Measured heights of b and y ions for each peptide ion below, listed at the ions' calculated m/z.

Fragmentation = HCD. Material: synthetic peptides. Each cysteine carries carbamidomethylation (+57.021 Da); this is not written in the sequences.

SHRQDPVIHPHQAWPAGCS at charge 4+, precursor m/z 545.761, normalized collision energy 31
106.050=22 = y1+
225.098=3 = b2+
266.081=19 = y2+
312.646=30 = b5++
323.102=3 = y3+
361.172=2 = b6++
410.707=4 = b7++
467.249=8 = b8++
478.245=16 = b12+++
491.192=11 = y5+
501.924=38 = b13+++
535.778=10 = b9++
563.950=44 = b14+++
596.301=21 = b15+++
619.980=2 = b16+++
624.272=36 = y11++
624.285=36 = b5+
652.834=10 = b11++
716.863=25 = b12++
752.382=100 = b13++
820.406=4 = b7+
845.422=79 = b14++
933.490=10 = b8+
957.977=9 = b17++
1070.549=9 = b9+

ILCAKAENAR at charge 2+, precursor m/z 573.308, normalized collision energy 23
175.119=2 = y1+
227.175=14 = b2+
360.199=3 = y3+
387.206=16 = b3+
458.243=10 = b4+
460.224=100 = y8++
489.242=3 = y4+
516.766=27 = y9++
560.279=28 = y5+
586.338=6 = b5+
688.374=15 = y6+
759.411=18 = y7+
786.418=2 = b7+
919.441=32 = y8+

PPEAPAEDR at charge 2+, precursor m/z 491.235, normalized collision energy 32
175.119=23 = y1+
195.113=7 = b2+
290.146=13 = y2+
294.143=9 = y5++
324.155=9 = b3+
329.661=4 = y6++
395.193=11 = b4+
419.188=1 = y3+
442.709=100 = y8++
490.226=3 = y4+
563.282=2 = b6+
587.278=59 = y5+
658.315=52 = y6+
692.325=5 = b7+
787.358=36 = y7+
807.352=9 = b8+
884.411=72 = y8+

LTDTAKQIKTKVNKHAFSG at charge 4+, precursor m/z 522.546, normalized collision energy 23
163.071=6 = y2+
215.139=17 = b2+
310.140=2 = y3+
494.272=11 = y9++
500.295=10 = b9++
552.990=3 = y15+++
586.672=9 = y16+++
593.348=3 = b16+++
625.015=100 = y17+++
642.370=13 = b17+++
658.697=62 = y18+++

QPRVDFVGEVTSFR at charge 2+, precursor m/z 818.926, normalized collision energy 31
175.119=99 = y1+
382.220=15 = b3+
510.267=9 = y4+
596.315=100 = b5+
609.336=47 = y5+
706.370=68 = y12++
795.400=44 = y7+
842.452=14 = b7+
1028.516=36 = b9+
1041.536=97 = y9+
1156.563=29 = y10+
1255.632=15 = y11+
1462.733=13 = b13+

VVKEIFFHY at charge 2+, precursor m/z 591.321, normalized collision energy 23
182.081=4 = y1+
199.144=17 = b2+
319.140=12 = y2+
327.239=4 = b3+
456.282=8 = b4+
466.208=6 = y3+
492.253=100 = y7++
500.784=33 = b8++
541.787=24 = y8++
569.366=8 = b5+
613.277=16 = y4+
716.434=4 = b6+
726.361=14 = y5+
855.404=34 = y6+
863.503=10 = b7+
983.499=45 = y7+
1000.561=2 = b8+
1082.567=2 = y8+

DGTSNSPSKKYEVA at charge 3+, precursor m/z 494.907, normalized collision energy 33
173.056=70 = b2+
189.123=45 = y2+
274.103=15 = b3+
318.166=3 = y3+
361.135=1 = b4+
412.729=2 = y7++
461.256=35 = y8++
475.178=2 = b5+
481.229=2 = y4+
504.772=30 = y9++
561.793=39 = y10++
583.278=2 = b11++
605.309=100 = y11++
609.324=7 = y5+
655.833=44 = y12++
684.344=43 = y13++
697.333=1 = b13++
824.451=5 = y7+
921.504=19 = y8+
1008.536=4 = y9+
1122.579=3 = y10+

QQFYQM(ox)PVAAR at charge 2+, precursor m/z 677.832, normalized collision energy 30
175.119=12 = y1+
246.156=12 = y2+
257.124=26 = b2+
257.161=2 = y5++
317.193=24 = y3+
394.708=5 = y7++
404.193=10 = b3+
416.262=2 = y4+
476.239=8 = y8++
513.314=100 = y5+
549.774=6 = y9++
567.256=3 = b4+
660.350=49 = y6+
788.408=43 = y7+
951.472=32 = y8+
1098.540=44 = y9+
1226.599=1 = y10+

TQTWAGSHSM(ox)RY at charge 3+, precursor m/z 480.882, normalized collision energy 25
182.081=2 = y1+
230.114=28 = b2+
331.161=4 = b3+
338.182=1 = y2+
355.158=2 = y5++
398.674=1 = y6++
427.185=8 = y7++
435.199=2 = b8++
462.703=19 = y8++
485.218=1 = y3+
555.743=26 = y9++
572.250=5 = y4+
606.267=100 = y10++
630.283=3 = b11++
645.299=1 = b6+
670.296=4 = y11++
709.309=3 = y5+
796.341=2 = y6+
853.362=6 = y7+
924.399=9 = y8+
1110.479=1 = y9+

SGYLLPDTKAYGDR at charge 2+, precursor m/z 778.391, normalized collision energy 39
145.061=2 = b2+
175.119=26 = y1+
290.146=1 = y2+
308.124=100 = b3+
347.167=5 = y3+
405.709=3 = y7++
421.208=11 = b4+
463.222=2 = y8++
510.231=8 = y4+
511.749=9 = y9++
534.292=1 = b5+
568.291=1 = y10++
581.268=14 = y5+
709.363=6 = y6+
810.410=34 = y7+
925.437=9 = y8+
1022.490=67 = y9+
1135.574=10 = y10+
1248.658=3 = y11+